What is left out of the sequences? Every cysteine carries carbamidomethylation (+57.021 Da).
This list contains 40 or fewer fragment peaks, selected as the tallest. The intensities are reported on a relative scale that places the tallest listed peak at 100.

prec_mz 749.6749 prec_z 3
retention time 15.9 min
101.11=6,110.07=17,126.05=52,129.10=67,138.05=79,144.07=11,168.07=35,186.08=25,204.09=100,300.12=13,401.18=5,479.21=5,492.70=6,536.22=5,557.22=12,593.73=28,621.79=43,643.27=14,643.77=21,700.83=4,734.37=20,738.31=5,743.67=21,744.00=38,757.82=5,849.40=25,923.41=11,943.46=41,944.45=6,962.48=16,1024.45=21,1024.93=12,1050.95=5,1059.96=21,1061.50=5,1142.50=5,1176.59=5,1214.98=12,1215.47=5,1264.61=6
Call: KASDDSNEHSDVIDSQERSK (secure, 99%)
Mods: none
Elemental formula: C88H143N29O40
Precursor error: -0.8 ppm
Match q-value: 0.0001
Organism: Macaca mulatta
Peaks accounted for:
734.37  y6
849.40  y7 +D
962.48  y8 +I
1176.59  y10 +DV
700.83  y12 2+ +HS
923.41  y16 2+
1024.45  y18 2+ +SD
1059.96  y19 2+ +A
492.70  b9 2+
536.22  b10 2+ +S
593.73  b11 2+ +D
643.27  b12 2+ +V
1050.95  b19 2+
129.10  y1-H2O
101.11  a1
743.67  parent-H2O 3+
744.00  parent-NH3 3+
110.07  imm. H
643.77  b12 2+ M+1

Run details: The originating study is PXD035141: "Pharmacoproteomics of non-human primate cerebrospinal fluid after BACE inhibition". The sample comes from Macaca mulatta. Experimental condition: material: cerebrospinal fluid. Protein digestion was performed with trypsin. Instrument used: Q Exactive. Fragmentation used: HCD.